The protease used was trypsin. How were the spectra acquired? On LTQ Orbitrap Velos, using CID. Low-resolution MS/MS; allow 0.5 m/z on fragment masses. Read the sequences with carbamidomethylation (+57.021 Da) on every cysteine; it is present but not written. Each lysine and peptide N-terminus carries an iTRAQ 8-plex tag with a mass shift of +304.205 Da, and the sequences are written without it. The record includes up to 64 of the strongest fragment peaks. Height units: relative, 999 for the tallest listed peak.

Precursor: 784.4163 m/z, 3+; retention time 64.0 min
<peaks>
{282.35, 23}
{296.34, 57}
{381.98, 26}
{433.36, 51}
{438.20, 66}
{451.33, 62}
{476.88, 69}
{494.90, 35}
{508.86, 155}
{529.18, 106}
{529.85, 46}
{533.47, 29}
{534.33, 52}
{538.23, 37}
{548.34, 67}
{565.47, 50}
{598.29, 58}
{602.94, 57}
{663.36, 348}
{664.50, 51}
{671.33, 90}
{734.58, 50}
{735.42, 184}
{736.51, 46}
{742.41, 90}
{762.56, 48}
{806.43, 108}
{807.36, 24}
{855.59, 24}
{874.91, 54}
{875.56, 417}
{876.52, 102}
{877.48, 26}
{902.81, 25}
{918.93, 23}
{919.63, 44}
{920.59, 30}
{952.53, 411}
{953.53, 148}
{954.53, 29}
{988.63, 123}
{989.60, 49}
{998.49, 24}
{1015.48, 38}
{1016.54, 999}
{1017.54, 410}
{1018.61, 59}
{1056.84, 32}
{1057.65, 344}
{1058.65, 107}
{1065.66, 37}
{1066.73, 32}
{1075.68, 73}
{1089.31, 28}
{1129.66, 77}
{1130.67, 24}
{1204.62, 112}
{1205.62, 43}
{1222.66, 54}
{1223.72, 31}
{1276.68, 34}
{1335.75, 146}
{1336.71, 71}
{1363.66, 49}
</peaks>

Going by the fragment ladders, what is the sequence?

The precursor at m/z 784.4163, charge 3+, has a neutral mass of 2350.227 Da.

From a start of water plus a proton (19.018), the y ions read from the C-terminal end:
y 451.33: +432.31 = possibly K(+304.21)
y 598.29: +146.96 = possibly F, or M(+15.99)
y 735.42: +137.13 = H
y 806.43: +71.01 = A
y 919.63: +113.20 = L/I
y 1016.54: +96.91 = P
y 1129.66: +113.12 = L/I
y 1276.68: +147.02 = F
y 1363.66: +86.98 = S
The whole peptide (MH+) lies 987.57 above the last y ion, matching a gap, not read here

b fragments, read from the N-terminus, starting with one proton (1.007):
b1 433.36: +432.35 = Q with the terminal +304.21
b2 548.34: +114.98 = D
b3 663.36: +115.02 = D
b4 762.56: +99.20 = V
b5 875.56: +113.00 = L/I
b6 988.63: +113.07 = L/I
b7 1075.68: +87.05 = S
b8 1222.66: +146.98 = F
b9 1335.75: +113.09 = L/I

From these steps alone: QDDVLLSFLPLAH<gap 146.96><gap 432.31>. L is written for L/I.

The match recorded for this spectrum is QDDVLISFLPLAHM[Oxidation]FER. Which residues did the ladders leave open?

M[Oxidation] accounts for the 146.96 gap (calc. 147.035).
FER accounts for the 432.31 gap (calc. 432.212).
The whole peptide comes to 2350.230 Da, against 2350.227 measured.

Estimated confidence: 99%
Fragment assignments: 1016.54 = y8+, 875.56 = b5+, 1017.54 = y8+ iso1, 663.36 = b3+, 1057.65 = b7-H2O+, 735.42 = y5+, 508.86 = y8++, 1335.75 = b9+, 988.63 = b6+, 1204.62 = b8-H2O+, 806.43 = y6+, 876.52 = b5+ iso1, 1129.66 = y9+, 1075.68 = b7+, 1336.71 = b9+ iso1, 548.34 = b2+, 451.33 = y3+, 598.29 = y4+, 602.94 = b8-H2O++, 1222.66 = b8+, 433.36 = b1+, 664.50 = b3+ iso1, 565.47 = y9++, 1363.66 = y11+, 989.60 = b6+ iso1, 762.56 = b4+, 736.51 = y5+ iso1, 919.63 = y7+, 1205.62 = b8-H2O+ iso1, 1276.68 = y10+, 1223.72 = b8+ iso1, 920.59 = y7+ iso1, 1089.31 = b16++, 1130.67 = y9+ iso1, 807.36 = y6+ iso1